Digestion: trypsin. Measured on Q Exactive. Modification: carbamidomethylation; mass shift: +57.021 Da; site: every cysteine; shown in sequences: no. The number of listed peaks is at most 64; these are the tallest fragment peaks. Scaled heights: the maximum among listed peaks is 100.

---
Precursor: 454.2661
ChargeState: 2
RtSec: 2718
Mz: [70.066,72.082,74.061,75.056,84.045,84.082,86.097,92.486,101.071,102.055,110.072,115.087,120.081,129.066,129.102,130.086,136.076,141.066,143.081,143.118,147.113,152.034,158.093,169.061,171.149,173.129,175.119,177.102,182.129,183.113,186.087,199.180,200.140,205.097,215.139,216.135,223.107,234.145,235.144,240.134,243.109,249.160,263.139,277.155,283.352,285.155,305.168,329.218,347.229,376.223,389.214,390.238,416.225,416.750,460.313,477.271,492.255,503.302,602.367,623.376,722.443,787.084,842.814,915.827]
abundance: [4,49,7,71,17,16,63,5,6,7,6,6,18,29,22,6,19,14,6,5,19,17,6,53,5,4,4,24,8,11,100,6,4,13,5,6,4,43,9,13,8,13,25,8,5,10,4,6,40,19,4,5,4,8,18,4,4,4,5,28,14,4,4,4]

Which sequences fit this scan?
GQVYILSK
Est. probability: 0.99

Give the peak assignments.
186.087 → b2
86.097 → immonium L/I
169.061 → b2-NH3
72.082 → immonium V
234.145 → y2
347.229 → y3
623.376 → y5
263.139 → int. VY
129.102 → y1-H2O
147.113 → y1
376.223 → int. VYI
136.076 → immonium Y
460.313 → y4
84.045 → immonium Q-NH3
84.082 → immonium K-NH3
722.443 → y6
249.160 → int. YI-CO
285.155 → b3
235.144 → int. VY-CO
277.155 → int. YI
416.750 → y7-H2O^2+
216.135 → y2-H2O
158.093 → a2
329.218 → y3-H2O
130.086 → y1-NH3
101.071 → immonium Q
390.238 → int. YIL
477.271 → int. YILS

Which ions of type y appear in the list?
y1, y2, y3, y4, y5 and y6.

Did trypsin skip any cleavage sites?
No.

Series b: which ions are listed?
b2 and b3.